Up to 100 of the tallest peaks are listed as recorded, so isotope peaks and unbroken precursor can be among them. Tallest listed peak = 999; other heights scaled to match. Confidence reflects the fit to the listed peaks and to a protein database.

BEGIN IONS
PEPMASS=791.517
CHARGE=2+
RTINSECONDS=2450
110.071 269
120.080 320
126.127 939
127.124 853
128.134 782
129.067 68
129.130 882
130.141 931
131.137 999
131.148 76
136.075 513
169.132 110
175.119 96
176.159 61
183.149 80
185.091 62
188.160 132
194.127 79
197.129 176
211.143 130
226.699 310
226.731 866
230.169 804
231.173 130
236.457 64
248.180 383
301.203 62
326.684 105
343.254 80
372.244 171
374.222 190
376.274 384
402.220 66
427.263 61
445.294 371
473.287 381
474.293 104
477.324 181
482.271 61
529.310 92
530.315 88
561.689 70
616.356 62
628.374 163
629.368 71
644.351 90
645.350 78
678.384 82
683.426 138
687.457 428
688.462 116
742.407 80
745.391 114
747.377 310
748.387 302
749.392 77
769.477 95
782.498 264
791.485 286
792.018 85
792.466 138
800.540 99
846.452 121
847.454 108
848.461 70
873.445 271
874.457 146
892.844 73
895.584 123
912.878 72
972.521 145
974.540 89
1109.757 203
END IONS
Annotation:
131.137: reporter ion
126.127: reporter ion
130.141: reporter ion
129.130: reporter ion
127.124: reporter ion
230.169: intact tag
128.134: reporter ion
687.457: y4
376.274: y1
473.287: b3
445.294: a3
782.498: b6
1109.757: y8
374.222: b2
477.324: y2
683.426: b5
231.173: intact tag isotope
895.584: b7
688.462: y4 isotope
474.293: b3 isotope
800.540: y5
131.148: reporter ion
Possible peptides:
  [+229.1629]-SGVPLVLPITK[+229.1629] | very strong, 99%
PTMs: a TMT 6/10/11-plex tag on the N-terminus and a TMT 6/10/11-plex tag on K11 | Elemental formula: C69[13C]8H134N14[15N]2O18 | Calculated monoisotopic mass: 1581.0271 Da | Intensity explained: 55% | Neutral mass: 1581.019 Da | Residues the ladder does not order: S1-G2, P4-L5, P8-I9

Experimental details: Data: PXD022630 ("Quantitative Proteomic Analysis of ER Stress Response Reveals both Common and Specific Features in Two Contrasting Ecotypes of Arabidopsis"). Source species: Arabidopsis thaliana. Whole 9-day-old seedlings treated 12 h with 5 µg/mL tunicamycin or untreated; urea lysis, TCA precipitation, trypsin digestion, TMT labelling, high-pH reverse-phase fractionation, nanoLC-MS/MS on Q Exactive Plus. Protease used: trypsin. Fragmentation method: HCD.